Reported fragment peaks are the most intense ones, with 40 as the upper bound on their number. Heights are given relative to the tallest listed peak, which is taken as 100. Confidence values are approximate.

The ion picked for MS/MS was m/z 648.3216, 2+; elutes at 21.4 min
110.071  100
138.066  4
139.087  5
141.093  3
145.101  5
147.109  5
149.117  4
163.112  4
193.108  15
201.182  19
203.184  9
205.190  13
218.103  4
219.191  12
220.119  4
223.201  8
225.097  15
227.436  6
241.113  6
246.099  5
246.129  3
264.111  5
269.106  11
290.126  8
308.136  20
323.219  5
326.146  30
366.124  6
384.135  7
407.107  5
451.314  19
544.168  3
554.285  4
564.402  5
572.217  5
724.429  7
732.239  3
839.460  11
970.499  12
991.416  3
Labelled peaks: 451.314 y1 +K(itraq8) | 564.402 y2 +I | 724.429 y3 +C(cam) | 839.460 y4 +D | 970.499 y5 +M | 554.285 y6++ +H | 326.146 b3 +TSH | 572.217 b5 +MD | 732.239 b6 +C(cam) | 308.136 b3-H2O | 225.097 internal-SH | 241.113 internal-HM-CO | 269.106 internal-HM | 384.135 internal-HMD | 407.107 internal-MDC(cam) | 544.168 internal-HMDC(cam) | 110.071 immonium H
Leading candidate: TSHMDC(cam)IK(itraq8)
Confidence: very high
Other contenders: n/a
Modifications: carbamidomethylation on C6 and an iTRAQ 8-plex tag on K8
Order not shown by the fragments: T1-S2

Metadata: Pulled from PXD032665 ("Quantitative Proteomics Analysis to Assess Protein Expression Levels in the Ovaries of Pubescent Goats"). Taxon: Capra hircus. Sample conditions: strain: Anhui white goat; material: ovary; itraq mix: prepubertal and pubertal ovaries. The protease used was trypsin. The experiment used Q Exactive HF as its mass spectrometer.